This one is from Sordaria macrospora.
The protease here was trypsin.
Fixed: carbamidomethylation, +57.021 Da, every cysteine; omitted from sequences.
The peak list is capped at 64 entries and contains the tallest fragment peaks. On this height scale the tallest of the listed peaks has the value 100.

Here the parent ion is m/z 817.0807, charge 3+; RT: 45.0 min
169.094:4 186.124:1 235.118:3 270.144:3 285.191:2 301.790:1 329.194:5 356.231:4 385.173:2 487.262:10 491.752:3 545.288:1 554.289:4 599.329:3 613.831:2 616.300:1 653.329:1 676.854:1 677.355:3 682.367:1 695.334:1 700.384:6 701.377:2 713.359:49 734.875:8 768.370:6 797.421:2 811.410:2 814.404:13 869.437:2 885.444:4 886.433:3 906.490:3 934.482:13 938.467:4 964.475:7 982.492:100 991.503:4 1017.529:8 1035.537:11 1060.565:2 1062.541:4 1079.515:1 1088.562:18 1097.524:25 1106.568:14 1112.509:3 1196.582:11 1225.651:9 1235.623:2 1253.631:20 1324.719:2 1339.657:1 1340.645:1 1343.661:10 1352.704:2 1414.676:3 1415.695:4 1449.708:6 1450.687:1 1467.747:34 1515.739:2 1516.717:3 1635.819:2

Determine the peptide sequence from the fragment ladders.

Precursor m/z 817.0807 at 3+ works out to 2448.220 Da neutral mass.

y series from the C-terminal end, starting value H2O + H+ (19.018):
y 329.194: +310.176 = an unread stretch
y 487.262: +158.068 = possibly A + S, or G + T
y 616.300: +129.038 = E
y 713.359: +97.059 = P
y 814.404: +101.045 = T
y 885.444: +71.040 = A
y 982.492: +97.048 = P
y 1097.524: +115.032 = D
y 1196.582: +99.058 = V
y 1343.661: +147.079 = F
y 1515.739: +172.078 = possibly A + T
Spacing between the final y ion and MH+: 933.49 = an unread stretch

Reading from the N-terminal end, the b series starts at a proton (1.007):
b2 186.124: +185.117 = possibly G + K
b3 285.191: +99.067 = V
b4 356.231: +71.040 = A
b6 599.329: +243.098 = possibly D + Q, or E + N, or G + W
b7 700.384: +101.055 = T
b8 797.421: +97.037 = P
b9 934.482: +137.061 = H
b10 1035.537: +101.055 = T
b11 1106.568: +71.031 = A
b12 1253.631: +147.063 = F
b13 1352.704: +99.073 = V
b14 1467.747: +115.043 = D
b16 1635.819: +168.072 = possibly A + P

Result: {185.117}VA{243.098}TPHTAFVDPATPE{158.068}{310.176}, incomplete where a mass is shown.

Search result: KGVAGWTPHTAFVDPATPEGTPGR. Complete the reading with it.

KG weighs 185.116, for the gap of 185.117.
GW weighs 243.101, for the gap of 243.098.
GT weighs 158.069, for the gap of 158.068.
PGR weighs 310.175, for the gap of 310.176.
Total: 2448.219 Da calculated, 2448.220 Da from the precursor.

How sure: very high, 99%
Peak labels:
- 169.094: b2-NH3
- 186.124: b2
- 235.118: PH internal
- 270.144: PAT internal
- 285.191: b3
- 329.194: y3
- 356.231: b4
- 385.173: DPAT internal
- 487.262: y5
- 491.752: y10++
- 545.288: b11-NH3++
- 599.329: b6
- 616.300: y6
- 676.854: b13++
- 682.367: b7-H2O
- 695.334: y7-H2O
- 700.384: b7
- 713.359: y7
- 797.421: b8
- 811.410: precursor-NH3+++
- 814.404: y8
- 885.444: y9
- 906.490: a9
- 934.482: b9
- 964.475: y10-H2O
- 982.492: y10
- 1017.529: b10-H2O
- 1035.537: b10
- 1079.515: y11-H2O
- 1088.562: b11-H2O
- 1097.524: y11
- 1106.568: b11
- 1196.582: y12
- 1225.651: a12
- 1235.623: b12-H2O
- 1253.631: b12
- 1324.719: a13
- 1343.661: y13
- 1352.704: b13
- 1414.676: y14
- 1449.708: b14-H2O
- 1450.687: b14-NH3
- 1467.747: b14
- 1515.739: y15
- 1635.819: b16